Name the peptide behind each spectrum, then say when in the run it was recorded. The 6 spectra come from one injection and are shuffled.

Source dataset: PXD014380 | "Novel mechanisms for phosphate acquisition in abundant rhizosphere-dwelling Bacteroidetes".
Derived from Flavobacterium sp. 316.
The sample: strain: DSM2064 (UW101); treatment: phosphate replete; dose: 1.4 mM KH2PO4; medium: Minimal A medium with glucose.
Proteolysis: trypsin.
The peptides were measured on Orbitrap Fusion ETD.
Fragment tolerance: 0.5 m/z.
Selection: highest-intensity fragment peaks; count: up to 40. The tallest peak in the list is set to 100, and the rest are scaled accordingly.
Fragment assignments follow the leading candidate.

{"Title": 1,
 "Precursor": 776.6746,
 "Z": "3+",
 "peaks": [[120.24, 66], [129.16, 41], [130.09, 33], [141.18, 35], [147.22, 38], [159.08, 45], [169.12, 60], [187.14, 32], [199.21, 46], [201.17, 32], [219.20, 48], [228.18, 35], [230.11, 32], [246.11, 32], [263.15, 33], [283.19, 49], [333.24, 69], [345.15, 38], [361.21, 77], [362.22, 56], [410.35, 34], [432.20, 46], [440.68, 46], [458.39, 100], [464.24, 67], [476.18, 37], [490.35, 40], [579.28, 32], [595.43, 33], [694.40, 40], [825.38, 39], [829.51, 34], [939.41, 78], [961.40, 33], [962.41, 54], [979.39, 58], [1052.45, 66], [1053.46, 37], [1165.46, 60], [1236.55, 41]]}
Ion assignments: 147.22 is y1; 333.24 is y2; 464.24 is y3; 595.43 is y4; 825.38 is y6; 939.41 is y7; 1052.45 is y8; 1165.46 is y9; 1236.55 is y10; 246.11 is b2; 361.21 is b3; 432.20 is b4; 579.28 is b5; 694.40 is b6; 979.39 is b9; 129.16 is y1-H2O; 961.40 is b9-H2O; 962.41 is b9-NH3; 120.24 is imm(F); 159.08 is imm(W); 1053.46 is y8 iso1
Likeliest peptide: MNDAFDGNNLALLNDDMMWK
Match probability: 0.99
Alternatives: none close
Recorded at 54.7 min

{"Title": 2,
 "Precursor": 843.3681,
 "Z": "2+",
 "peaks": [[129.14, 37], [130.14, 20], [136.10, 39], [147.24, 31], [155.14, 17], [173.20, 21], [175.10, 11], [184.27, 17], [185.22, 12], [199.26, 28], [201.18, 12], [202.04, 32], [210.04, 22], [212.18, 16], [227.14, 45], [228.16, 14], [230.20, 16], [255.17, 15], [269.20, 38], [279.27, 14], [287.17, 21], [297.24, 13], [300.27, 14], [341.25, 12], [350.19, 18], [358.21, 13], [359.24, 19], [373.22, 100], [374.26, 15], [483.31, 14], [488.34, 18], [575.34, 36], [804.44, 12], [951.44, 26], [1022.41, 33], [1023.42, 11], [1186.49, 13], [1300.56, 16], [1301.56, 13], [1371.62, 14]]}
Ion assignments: 147.24 is y1; 373.22 is y3; 488.34 is y4; 575.34 is y5; 804.44 is y7; 951.44 is y8; 1022.41 is y9; 1300.56 is y11; 1371.62 is y12; 202.04 is b3; 129.14 is y1-H2O; 184.27 is b3-H2O; 297.24 is b4-H2O; 483.31 is b6-H2O; 287.17 is a4; 358.21 is a5; 136.10 is imm(Y); 374.26 is y3 iso1; 1023.42 is y9 iso1; 1301.56 is y11 iso1
Likeliest peptide: GGSIADYAFNDSDPEK
Match probability: 0.99
Alternatives: none close
Recorded at 41.7 min

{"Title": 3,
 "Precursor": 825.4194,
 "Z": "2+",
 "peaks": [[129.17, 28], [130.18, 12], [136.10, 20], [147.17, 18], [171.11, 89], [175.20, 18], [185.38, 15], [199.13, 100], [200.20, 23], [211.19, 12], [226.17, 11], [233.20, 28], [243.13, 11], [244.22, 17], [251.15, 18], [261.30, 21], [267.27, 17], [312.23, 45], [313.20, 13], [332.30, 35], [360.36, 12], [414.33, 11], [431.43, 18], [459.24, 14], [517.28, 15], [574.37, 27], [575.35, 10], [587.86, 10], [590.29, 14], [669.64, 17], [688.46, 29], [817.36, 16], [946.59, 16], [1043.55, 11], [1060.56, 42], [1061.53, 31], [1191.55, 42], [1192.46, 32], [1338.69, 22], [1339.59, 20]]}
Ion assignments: 147.17 is y1; 332.30 is y4; 517.28 is y6; 574.37 is y7; 688.46 is y8; 946.59 is y10; 1060.56 is y11; 1191.55 is y12; 1338.69 is y13; 199.13 is b2; 312.23 is b3; 459.24 is b4; 590.29 is b5; 129.17 is y1-H2O; 1043.55 is y11-NH3; 171.11 is a2; 431.43 is a4; 575.35 is y7 iso1; 1061.53 is y11 iso1; 1192.46 is y12 iso1; 1339.59 is y13 iso1
Likeliest peptide: VVLFMNEENGGKGGAK
Match probability: 0.99
Alternatives: none close
Recorded at 36.2 min

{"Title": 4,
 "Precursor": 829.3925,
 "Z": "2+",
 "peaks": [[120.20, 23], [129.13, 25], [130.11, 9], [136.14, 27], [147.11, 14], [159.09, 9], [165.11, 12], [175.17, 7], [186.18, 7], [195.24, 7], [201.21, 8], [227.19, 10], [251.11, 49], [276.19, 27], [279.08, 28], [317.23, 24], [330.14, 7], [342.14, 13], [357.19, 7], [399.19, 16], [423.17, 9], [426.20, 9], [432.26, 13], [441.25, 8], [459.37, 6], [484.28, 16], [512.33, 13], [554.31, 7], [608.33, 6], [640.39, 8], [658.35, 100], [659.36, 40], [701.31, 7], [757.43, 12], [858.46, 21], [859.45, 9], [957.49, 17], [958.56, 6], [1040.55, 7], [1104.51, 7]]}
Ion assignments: 147.11 is y1; 317.23 is y3; 432.26 is y4; 658.35 is y6; 757.43 is y7; 858.46 is y8; 957.49 is y9; 1104.51 is y10; 279.08 is b2; 426.20 is b3; 554.31 is b4; 701.31 is b5; 129.13 is y1-H2O; 640.39 is y6-H2O; 251.11 is a2; 120.20 is imm(F); 136.14 is imm(Y); 659.36 is y6 iso1; 859.45 is y8 iso1; 958.56 is y9 iso1
Likeliest peptide: DYFQM[Oxidation]VTVPEDGIK
Match probability: 0.99
Alternatives: none close
Recorded at 46.1 min

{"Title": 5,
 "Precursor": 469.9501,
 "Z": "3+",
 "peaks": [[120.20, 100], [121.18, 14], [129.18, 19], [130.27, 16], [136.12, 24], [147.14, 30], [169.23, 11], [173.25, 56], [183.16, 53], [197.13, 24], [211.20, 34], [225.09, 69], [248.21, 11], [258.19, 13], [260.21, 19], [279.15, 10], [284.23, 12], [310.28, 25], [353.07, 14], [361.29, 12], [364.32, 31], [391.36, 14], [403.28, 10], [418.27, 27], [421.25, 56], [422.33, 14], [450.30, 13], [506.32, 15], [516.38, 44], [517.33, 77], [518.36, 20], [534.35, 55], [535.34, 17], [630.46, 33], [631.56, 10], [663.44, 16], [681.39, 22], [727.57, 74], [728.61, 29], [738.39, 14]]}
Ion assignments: 147.14 is y1; 260.21 is y2; 361.29 is y3; 418.27 is y4; 517.33 is y5; 630.46 is y6; 727.57 is y7; 364.32 is y7^2+; 225.09 is b2; 421.25 is b4; 211.20 is b4^2+; 534.35 is b5; 681.39 is b6; 403.28 is b4-H2O; 197.13 is a2; 506.32 is a5; 120.20 is imm(F); 422.33 is b4 iso1; 518.36 is y5 iso1; 535.34 is b5 iso1; 728.61 is y7 iso1
Likeliest peptide: HSPVLFPIVGTLK
Match probability: 0.99
Alternatives: none close
Recorded at 46.9 min

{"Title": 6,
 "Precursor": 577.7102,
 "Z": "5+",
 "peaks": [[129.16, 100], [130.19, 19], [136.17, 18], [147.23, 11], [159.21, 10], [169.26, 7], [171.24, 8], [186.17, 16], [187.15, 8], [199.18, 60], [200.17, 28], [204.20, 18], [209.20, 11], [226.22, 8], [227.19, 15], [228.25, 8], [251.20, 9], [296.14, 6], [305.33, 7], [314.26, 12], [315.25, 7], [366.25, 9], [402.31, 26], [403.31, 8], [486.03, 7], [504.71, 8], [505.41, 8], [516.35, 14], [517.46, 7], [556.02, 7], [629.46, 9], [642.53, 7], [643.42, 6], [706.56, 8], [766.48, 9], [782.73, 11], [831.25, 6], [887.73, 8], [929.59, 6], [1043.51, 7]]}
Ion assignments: 147.23 is y1; 204.20 is y2; 305.33 is y3; 402.31 is y4; 516.35 is y5; 629.46 is y6; 929.59 is y8; 1043.51 is y9; 505.41 is y13^3+; 831.25 is y14^2+; 887.73 is y15^2+; 782.73 is y20^3+; 227.19 is b2; 129.16 is y1-H2O; 186.17 is y2-H2O; 209.20 is b2-H2O; 199.18 is a2; 766.48 is y7 or b7; 136.17 is imm(Y); 403.31 is y4 iso1
Likeliest peptide: IIAKNPEHAHLFNDKINYHINPTGK
Match probability: 0.99
Alternatives: none close
Recorded at 34.3 min